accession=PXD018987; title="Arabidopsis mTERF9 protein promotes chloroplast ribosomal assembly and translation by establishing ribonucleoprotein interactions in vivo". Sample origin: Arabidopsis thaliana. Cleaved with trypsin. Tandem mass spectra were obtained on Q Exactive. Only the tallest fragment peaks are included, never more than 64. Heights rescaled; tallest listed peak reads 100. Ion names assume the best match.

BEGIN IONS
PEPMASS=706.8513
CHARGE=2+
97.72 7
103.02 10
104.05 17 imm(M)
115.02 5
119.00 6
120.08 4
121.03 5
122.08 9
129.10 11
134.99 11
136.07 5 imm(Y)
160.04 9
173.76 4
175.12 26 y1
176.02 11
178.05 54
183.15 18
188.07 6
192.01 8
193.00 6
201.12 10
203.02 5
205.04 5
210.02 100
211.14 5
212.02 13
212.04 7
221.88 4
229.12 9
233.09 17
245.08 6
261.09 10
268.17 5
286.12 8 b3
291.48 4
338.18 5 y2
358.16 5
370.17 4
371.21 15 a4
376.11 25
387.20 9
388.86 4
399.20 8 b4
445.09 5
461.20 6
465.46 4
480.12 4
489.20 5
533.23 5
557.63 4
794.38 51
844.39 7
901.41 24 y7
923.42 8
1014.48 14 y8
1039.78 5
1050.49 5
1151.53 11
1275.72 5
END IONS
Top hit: MGPILGHTMHYR
Conf.: confident, 99%
PTMs: none
Elemental formula: C62H97N19O15S2
Calculated mass: 1411.6853 Da
Error: +1.9 ppm
Explained intensity: 18%
Bond coverage: 5 of 11
Organism: Arabidopsis thaliana
Order not shown by the fragments: M1-P3, G6-H10